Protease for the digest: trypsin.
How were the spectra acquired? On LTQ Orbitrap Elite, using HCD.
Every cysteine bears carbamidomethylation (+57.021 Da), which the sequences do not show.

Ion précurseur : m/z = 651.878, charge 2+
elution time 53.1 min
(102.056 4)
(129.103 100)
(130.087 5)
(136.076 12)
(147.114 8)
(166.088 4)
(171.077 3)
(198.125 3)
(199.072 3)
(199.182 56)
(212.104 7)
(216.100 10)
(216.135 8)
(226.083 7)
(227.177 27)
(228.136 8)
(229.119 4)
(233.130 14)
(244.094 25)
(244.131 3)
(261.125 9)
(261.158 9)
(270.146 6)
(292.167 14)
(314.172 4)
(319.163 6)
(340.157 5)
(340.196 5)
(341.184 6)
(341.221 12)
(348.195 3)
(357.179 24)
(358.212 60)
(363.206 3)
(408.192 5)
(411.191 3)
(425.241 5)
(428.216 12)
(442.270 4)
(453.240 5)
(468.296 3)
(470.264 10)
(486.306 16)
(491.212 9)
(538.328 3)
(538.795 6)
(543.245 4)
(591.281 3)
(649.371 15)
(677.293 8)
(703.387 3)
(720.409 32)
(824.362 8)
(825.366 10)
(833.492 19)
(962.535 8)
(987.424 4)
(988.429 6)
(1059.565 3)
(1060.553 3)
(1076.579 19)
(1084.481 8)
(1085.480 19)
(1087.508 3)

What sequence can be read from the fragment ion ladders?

Taking the precursor at m/z 651.878 with its charge of 2+, we get a neutral mass of 1301.741 Da.

Here is the y series, read from the C-terminus and starting from water plus a proton (19.018):
y1 147.114: +128.096 = K
y2 261.158: +114.044 = N
y3 358.212: +97.054 = P
y4 486.306: +128.094 = K
y5 649.371: +163.065 = Y
y6 720.409: +71.038 = A
y7 833.492: +113.083 = L/I
y8 962.535: +129.043 = E
y9 1076.579: +114.044 = N
Step from the final y ion to the whole peptide (MH+): 226.17 = tentatively L/I + L/I

In the b series, reading runs from the N-terminus and begins at a proton (1.007):
b2 227.177: +226.170 = tentatively L/I + L/I
b3 341.221: +114.044 = N
b4 470.264: +129.043 = E

That gives [gap 226.170]NELAYKPNK; these steps do not settle the rest. Any L could be I.

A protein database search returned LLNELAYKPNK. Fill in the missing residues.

226.170 Da is LL, whose residues add up to 226.168.
Its calculated mass is 1301.734 Da, and the precursor gives 1301.741.

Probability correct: 0.99
Marked peaks: 102.06 -> immonium E | 129.10 -> y1-H2O+ | 130.09 -> y1-NH3+ | 136.08 -> immonium Y | 147.11 -> y1+ | 199.18 -> a2+ | 212.10 -> int(PN) | 216.10 -> int(NE-CO) | 226.08 -> int(NE-H2O) | 227.18 -> b2+ | 228.14 -> int(LN) | 244.09 -> int(NE) | 244.13 -> y2-NH3+ | 261.16 -> y2+ | 292.17 -> int(YK) | 314.17 -> int(ELA) | 341.18 -> y3-NH3+ | 341.22 -> b3+ | 348.20 -> int(LAY) | 357.18 -> int(LNE) | 358.21 -> y3+ | 363.21 -> int(AYK) | 428.22 -> int(NELA) | 442.27 -> a4+ | 453.24 -> b4-NH3+ | 468.30 -> y4-H2O+ | 470.26 -> b4+ | 486.31 -> y4+ | 538.80 -> y9++ | 649.37 -> y5+ | 703.39 -> y6-NH3+ | 720.41 -> y6+ | 833.49 -> y7+ | 962.54 -> y8+ | 1076.58 -> y9+
Probably mixed in: SKPYFWGDGDK/2 at m/z 650.31, with 216.14 -> b2+ | 319.16 -> y3+ | 491.21 -> y5+ | 677.29 -> y6+ | 824.36 -> y7+ | 987.42 -> y8+ | 1084.48 -> y9+